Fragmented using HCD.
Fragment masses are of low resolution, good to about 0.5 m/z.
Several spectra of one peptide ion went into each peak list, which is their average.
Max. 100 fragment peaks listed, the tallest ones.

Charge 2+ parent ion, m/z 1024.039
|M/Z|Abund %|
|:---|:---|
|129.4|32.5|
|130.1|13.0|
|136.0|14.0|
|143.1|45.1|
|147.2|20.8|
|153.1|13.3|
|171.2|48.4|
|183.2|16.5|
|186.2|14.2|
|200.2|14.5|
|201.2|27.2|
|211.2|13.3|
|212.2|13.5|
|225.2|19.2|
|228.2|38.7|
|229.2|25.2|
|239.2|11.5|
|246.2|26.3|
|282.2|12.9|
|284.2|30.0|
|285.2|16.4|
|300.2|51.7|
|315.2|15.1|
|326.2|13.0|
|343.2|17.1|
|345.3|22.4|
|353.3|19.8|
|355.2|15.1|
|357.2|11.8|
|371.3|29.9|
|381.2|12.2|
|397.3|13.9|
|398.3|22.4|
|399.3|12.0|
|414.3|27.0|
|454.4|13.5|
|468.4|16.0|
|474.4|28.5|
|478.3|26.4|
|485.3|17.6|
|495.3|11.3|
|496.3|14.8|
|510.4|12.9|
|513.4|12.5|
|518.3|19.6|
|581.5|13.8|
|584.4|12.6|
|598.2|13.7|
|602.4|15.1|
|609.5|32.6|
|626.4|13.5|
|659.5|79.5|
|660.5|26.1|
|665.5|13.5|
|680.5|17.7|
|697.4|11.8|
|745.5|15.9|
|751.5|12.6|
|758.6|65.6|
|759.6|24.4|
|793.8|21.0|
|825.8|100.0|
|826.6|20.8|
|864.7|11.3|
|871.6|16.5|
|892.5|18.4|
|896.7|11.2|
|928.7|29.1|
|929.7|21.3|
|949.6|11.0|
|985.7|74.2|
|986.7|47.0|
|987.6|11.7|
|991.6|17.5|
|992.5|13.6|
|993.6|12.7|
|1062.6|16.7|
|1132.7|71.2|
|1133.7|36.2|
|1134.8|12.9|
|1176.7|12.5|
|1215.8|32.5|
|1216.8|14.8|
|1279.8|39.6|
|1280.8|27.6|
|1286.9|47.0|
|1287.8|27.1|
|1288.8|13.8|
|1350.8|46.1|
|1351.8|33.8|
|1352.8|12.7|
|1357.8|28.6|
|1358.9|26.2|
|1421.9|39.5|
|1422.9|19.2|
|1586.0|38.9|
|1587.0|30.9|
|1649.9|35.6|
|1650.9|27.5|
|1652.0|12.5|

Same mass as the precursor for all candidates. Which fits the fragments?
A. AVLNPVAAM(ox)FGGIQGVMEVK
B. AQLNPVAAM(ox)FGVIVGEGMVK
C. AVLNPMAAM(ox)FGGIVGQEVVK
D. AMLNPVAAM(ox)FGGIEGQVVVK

C
b and y ions that find a matching peak: 9 for A, 4 for B, 24 for C and 15 for D.

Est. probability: 99%
Annotation: 147.2 y1 | 246.2 y2 | 345.3 y3 | 474.4 y4 | 602.4 y5 | 659.5 y6 | 758.6 y7 | 871.6 y8 | 928.7 y9 | 985.7 y10 | 1132.7 y11 | 1279.8 y12 | 1350.8 y13 | 1421.9 y14 | 1649.9 y16 | 825.8 y16 2+ | 171.2 b2 | 284.2 b3 | 398.3 b4 | 495.3 b5 | 626.4 b6 | 697.4 b7 | 1062.6 b10 | 1176.7 b12 | 228.2 y2-H2O | 584.4 y5-H2O | 153.1 b2-H2O | 381.2 b4-NH3 | 478.3 b5-NH3 | 609.5 b6-NH3 | 680.5 b7-NH3 | 751.5 b8-NH3 | 143.1 a2 | 660.5 y6 13C | 759.6 y7 13C | 929.7 y9 13C | 986.7 y10 13C | 1133.7 y11 13C | 1280.8 y12 13C | 1351.8 y13 13C | 1422.9 y14 13C | 1650.9 y16 13C